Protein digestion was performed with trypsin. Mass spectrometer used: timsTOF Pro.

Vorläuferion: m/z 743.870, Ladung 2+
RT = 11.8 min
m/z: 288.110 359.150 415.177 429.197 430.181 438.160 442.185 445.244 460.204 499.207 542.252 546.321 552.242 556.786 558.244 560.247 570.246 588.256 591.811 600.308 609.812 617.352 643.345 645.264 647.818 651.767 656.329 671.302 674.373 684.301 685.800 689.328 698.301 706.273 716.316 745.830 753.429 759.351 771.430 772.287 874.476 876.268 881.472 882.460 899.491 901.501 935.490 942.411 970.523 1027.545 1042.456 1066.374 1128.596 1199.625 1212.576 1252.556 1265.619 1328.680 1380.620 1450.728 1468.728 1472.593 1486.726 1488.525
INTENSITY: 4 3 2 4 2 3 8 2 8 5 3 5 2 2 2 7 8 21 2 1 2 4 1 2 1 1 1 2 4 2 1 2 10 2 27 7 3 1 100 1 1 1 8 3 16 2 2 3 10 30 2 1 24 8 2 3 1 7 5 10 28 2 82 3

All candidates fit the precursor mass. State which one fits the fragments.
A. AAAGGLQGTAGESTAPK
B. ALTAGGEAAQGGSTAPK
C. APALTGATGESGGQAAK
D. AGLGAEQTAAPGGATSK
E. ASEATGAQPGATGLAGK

E fits best.

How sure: 99%
Fragment assignments: b_4+ at 359.150, b_5-H2O+ at 442.185, b_5+ at 460.204, b_6-H2O+ at 499.207, y_6+ at 546.321, b_7-H2O+ at 570.246, b_7+ at 588.256, y_14-NH3++ at 591.811, y_14++ at 600.308, y_7+ at 617.352, y_15-NH3++ at 656.329, y_8+ at 674.373, b_8-H2O+ at 698.301, b_8+ at 716.316, y_9-H2O+ at 753.429, y_9+ at 771.430, y_10-H2O+ at 881.472, y_10-NH3+ at 882.460, y_10+ at 899.491, y_11+ at 970.523, y_12+ at 1027.545, b_12+ at 1042.456, y_13+ at 1128.596, y_14+ at 1199.625, b_14+ at 1212.576, b_15-H2O+ at 1265.619, y_15+ at 1328.680